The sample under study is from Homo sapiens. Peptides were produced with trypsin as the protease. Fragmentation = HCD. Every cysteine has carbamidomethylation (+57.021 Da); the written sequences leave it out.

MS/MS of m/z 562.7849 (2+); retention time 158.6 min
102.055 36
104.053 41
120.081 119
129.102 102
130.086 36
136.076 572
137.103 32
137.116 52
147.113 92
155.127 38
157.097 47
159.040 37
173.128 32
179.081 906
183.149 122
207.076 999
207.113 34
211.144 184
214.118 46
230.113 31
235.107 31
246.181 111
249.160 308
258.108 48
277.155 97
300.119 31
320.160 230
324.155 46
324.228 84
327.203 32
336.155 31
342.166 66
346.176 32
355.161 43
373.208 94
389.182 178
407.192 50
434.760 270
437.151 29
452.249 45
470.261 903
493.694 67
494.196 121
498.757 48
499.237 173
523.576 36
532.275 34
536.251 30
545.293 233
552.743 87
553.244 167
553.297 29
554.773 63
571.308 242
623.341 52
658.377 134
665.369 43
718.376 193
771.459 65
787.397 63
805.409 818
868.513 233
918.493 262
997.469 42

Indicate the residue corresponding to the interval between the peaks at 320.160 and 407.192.
Taking the difference yields 87.032, in agreement with serine (S), residue mass 87.032.

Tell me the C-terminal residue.
It is lysine (K).

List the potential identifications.
[Carbamyl]-YLSFTPPEK, 99%

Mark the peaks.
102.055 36 imm. E
104.053 41 unassigned
120.081 119 imm. F
129.102 102 y1-H2O
130.086 36 y1-NH3
136.076 572 imm. Y
137.103 32 unassigned
137.116 52 unassigned
147.113 92 y1
155.127 38 unassigned
157.097 47 unassigned
159.040 37 unassigned
173.128 32 unassigned
179.081 906 a1
183.149 122 unassigned
207.076 999 b1
207.113 34 internal SF-CO
211.144 184 unassigned
214.118 46 unassigned
230.113 31 unassigned
235.107 31 internal SF
246.181 111 unassigned
249.160 308 unassigned
258.108 48 unassigned
277.155 97 y5-H2O 2+
300.119 31 unassigned
320.160 230 b2
324.155 46 internal PPE
324.228 84 unassigned
327.203 32 unassigned
336.155 31 internal SFT
342.166 66 unassigned
346.176 32 internal FTP
355.161 43 unassigned
373.208 94 y3
389.182 178 b3-H2O
407.192 50 b3
434.760 270 unassigned
437.151 29 unassigned
452.249 45 y4-H2O
470.261 903 y4
493.694 67 unassigned
494.196 121 unassigned
498.757 48 unassigned
499.237 173 unassigned
523.576 36 unassigned
532.275 34 unassigned
536.251 30 b4-H2O
545.293 233 unassigned
552.743 87 unassigned
553.244 167 unassigned
553.297 29 y5-H2O
554.773 63 unassigned
571.308 242 y5
623.341 52 unassigned
658.377 134 unassigned
665.369 43 unassigned
718.376 193 y6
771.459 65 unassigned
787.397 63 y7-H2O
805.409 818 y7
868.513 233 unassigned
918.493 262 y8
997.469 42 unassigned

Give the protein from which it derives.
Serine/threonine-protein kinase PAK 2 (PAK2, Q13177), residues 139 to 147.